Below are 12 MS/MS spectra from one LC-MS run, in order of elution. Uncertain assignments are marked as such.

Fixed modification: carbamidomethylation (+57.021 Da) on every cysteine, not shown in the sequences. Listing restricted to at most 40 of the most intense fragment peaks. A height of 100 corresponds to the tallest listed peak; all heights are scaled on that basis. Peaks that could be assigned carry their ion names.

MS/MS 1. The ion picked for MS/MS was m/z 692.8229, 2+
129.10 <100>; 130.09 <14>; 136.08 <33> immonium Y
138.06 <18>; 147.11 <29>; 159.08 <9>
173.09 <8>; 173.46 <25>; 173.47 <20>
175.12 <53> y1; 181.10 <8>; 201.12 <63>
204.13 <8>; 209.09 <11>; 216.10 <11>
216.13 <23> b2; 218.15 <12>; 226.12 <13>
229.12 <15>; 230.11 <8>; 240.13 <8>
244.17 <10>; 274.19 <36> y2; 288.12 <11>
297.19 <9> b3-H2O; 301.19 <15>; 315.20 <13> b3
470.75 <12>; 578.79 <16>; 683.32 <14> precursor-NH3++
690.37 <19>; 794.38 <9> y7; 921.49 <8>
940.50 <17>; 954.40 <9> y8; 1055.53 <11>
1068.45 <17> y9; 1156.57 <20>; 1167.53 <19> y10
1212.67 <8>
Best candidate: SKVNCYGANDVR selected as M+2
How sure: 85%
PTMs: only the fixed ones
Formula: C56H91N19O20S
Theoretical neutral mass: 1381.6408 Da
Share of listed intensity explained: 31%
Measured neutral mass: 1383.631 Da (M+2 peak)

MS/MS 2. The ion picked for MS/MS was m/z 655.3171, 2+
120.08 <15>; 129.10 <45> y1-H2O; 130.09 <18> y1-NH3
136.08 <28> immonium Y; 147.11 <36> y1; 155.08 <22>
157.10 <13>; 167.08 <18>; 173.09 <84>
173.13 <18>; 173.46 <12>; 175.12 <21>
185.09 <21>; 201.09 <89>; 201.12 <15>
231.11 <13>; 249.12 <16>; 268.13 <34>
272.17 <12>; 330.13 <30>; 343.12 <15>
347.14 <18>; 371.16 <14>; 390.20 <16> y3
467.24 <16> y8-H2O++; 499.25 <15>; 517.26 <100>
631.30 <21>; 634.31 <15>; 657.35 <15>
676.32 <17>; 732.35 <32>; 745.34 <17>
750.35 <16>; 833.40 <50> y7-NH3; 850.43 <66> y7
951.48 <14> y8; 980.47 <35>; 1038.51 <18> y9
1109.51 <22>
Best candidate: SSPSTPYTVNEK
How sure: 90%
PTMs: none
Formula: C56H88N14O22
Theoretical neutral mass: 1308.6198 Da
Share of listed intensity explained: 28%
Measured neutral mass: 1308.620 Da

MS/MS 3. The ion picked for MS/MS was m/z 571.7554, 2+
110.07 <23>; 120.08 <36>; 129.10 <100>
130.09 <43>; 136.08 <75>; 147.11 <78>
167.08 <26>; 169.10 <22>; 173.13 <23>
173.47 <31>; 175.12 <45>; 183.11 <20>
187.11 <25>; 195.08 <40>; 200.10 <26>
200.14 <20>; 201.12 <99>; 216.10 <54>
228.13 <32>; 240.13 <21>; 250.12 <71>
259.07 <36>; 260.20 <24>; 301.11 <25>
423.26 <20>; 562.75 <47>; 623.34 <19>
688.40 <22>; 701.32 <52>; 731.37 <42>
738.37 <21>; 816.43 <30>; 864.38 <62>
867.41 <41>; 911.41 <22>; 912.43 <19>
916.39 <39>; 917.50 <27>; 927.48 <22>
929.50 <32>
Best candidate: unknown
Measured neutral mass: 1141.496 Da

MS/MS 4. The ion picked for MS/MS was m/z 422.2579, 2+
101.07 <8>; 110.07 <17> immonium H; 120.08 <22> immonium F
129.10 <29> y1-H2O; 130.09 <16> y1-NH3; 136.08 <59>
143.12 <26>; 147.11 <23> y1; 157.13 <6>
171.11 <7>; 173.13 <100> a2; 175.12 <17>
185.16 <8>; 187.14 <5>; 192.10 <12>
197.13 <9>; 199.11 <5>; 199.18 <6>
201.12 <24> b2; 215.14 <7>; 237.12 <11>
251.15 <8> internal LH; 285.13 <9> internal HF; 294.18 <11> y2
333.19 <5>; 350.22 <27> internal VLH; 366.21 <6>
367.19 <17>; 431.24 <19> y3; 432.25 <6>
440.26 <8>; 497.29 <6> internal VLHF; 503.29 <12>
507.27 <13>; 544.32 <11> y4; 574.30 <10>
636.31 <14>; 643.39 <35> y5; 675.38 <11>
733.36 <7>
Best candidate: TVVLHFK
How sure: 70%
Alternative assignments: TVVIHFK [30%]
The I/L forms fit the peaks equally well.
Measured neutral mass: 842.501 Da

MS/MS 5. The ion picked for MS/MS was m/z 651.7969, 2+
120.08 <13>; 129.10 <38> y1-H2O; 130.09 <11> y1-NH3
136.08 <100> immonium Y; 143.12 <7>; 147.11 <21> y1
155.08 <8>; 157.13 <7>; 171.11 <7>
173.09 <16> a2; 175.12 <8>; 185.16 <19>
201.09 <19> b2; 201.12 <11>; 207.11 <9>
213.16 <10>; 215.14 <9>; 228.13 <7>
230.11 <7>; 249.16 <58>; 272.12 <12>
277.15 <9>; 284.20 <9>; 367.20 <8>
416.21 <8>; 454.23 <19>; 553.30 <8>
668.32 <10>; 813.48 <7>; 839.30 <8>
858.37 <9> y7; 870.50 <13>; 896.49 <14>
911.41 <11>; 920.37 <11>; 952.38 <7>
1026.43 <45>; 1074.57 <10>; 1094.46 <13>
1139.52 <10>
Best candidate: EAELCDYSSVK selected as M+2
How sure: 40%
Measured neutral mass: 1301.579 Da (M+2 peak)

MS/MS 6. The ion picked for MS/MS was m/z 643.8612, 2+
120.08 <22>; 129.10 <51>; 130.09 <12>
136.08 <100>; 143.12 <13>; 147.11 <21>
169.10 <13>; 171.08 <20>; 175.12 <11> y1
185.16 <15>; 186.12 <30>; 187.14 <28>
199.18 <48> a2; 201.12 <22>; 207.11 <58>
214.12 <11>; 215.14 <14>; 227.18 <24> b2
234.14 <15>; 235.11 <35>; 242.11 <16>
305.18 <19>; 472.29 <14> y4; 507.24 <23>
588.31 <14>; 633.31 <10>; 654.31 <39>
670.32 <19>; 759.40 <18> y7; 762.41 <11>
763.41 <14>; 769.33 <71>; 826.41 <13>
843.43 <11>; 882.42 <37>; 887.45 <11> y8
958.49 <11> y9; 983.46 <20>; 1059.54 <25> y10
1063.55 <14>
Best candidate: LITAQTADSPLR selected as M+1
How sure: 90%
PTMs: none
Formula: C55H96N16O19
Theoretical neutral mass: 1284.7038 Da
Share of listed intensity explained: 17%
Measured neutral mass: 1285.708 Da (M+1 peak)

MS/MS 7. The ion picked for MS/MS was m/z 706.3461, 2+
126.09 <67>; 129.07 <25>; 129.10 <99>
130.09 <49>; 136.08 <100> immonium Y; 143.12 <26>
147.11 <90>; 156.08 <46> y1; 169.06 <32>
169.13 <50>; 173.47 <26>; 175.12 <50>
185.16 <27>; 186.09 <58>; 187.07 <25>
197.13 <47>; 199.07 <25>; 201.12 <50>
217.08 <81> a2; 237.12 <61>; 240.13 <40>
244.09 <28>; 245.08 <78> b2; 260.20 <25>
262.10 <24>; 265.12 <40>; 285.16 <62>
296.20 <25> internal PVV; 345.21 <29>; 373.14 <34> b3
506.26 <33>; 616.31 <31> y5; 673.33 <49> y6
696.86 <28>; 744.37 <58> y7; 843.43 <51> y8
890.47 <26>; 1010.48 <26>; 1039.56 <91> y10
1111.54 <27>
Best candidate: DEQPVVAGPYTVH
How sure: 99%
PTMs: none
Formula: C63H94N16O21
Theoretical neutral mass: 1410.6779 Da
Share of listed intensity explained: 35%
Measured neutral mass: 1410.678 Da

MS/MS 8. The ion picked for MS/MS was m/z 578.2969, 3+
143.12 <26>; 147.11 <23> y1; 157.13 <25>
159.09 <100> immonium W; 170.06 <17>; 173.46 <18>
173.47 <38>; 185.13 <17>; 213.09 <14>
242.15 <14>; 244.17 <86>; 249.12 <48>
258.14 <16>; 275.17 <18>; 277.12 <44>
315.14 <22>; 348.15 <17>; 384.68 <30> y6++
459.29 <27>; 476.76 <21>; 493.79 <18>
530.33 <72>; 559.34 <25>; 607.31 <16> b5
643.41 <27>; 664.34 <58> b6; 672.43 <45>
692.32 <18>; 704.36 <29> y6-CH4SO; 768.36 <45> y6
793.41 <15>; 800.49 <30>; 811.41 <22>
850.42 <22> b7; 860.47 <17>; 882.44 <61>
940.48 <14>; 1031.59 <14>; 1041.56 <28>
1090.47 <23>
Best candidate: IHNELGWLPETM(ox)FK selected as M+2
How sure: 40%
Measured neutral mass: 1731.869 Da (M+2 peak)

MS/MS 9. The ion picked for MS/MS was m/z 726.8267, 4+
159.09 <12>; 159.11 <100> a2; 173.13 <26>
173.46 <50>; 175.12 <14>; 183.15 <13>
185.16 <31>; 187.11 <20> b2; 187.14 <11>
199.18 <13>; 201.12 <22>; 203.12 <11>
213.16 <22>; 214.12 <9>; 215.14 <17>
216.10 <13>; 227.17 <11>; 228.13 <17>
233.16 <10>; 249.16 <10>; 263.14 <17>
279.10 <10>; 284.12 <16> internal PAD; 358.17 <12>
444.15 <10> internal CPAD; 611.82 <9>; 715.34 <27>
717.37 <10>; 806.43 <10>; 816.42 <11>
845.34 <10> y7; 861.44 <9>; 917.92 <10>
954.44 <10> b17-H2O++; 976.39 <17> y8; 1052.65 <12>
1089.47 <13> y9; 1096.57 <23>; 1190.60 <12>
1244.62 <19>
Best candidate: SVYDPETHEVICPADVLMDEDMAHK selected as M+3
How sure: 60%
Measured neutral mass: 2903.278 Da (M+3 peak)

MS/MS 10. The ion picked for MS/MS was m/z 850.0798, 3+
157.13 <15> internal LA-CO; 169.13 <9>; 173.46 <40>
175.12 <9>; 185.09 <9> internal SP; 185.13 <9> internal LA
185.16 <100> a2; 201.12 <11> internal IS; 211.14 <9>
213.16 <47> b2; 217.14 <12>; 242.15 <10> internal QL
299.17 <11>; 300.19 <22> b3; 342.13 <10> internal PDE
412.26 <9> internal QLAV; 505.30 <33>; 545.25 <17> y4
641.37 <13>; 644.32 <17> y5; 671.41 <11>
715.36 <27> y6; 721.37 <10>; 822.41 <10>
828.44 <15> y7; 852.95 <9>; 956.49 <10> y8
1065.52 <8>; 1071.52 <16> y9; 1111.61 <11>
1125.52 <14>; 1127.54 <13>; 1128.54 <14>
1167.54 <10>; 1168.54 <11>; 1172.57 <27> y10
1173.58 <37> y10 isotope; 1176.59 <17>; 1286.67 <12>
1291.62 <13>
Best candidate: VISPDELDDEFITDQLAVM(ox)NHK selected as M+3
How sure: 65%
Alternative assignments: VISPEELDDDFITDQLAVM(ox)NHK selected as M+3 [20%]
More than one peptide fits the precursor and some of the fragments.
Measured neutral mass: 2547.218 Da (M+3 peak)

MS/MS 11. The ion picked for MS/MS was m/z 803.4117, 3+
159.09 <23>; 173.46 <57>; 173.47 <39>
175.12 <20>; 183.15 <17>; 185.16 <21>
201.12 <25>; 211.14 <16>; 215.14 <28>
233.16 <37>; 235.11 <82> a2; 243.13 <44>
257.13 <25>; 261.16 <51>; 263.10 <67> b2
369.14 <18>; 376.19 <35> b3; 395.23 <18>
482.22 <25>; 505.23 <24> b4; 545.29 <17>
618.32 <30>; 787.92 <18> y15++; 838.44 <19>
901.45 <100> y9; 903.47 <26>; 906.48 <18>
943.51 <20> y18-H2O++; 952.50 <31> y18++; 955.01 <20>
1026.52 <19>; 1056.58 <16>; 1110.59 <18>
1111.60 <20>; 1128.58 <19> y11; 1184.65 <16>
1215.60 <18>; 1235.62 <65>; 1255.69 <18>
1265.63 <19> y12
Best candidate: DFLEVETPVLHNIPGGAEARPF
How sure: 90%
PTMs: none
Formula: C110H166N28O33
Theoretical neutral mass: 2407.2172 Da
Share of listed intensity explained: 35%
Measured neutral mass: 2407.213 Da

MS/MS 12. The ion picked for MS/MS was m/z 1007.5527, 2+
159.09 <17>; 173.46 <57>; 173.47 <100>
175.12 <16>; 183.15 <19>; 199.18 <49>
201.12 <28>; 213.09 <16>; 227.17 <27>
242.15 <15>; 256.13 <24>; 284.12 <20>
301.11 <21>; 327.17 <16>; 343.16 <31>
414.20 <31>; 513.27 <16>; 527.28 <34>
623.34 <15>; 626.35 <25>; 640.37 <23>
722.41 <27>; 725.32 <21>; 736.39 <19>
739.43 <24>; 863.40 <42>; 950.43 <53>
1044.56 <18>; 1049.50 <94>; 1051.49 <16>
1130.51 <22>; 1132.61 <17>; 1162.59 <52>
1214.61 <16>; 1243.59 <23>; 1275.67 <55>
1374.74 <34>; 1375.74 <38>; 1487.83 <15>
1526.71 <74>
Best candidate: unassigned
Measured neutral mass: 2013.091 Da

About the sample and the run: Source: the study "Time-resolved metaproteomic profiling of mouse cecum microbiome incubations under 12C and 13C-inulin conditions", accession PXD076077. Proteins were cut into peptides with trypsin. Fragment spectra were generated by HCD and measured on Orbitrap Fusion.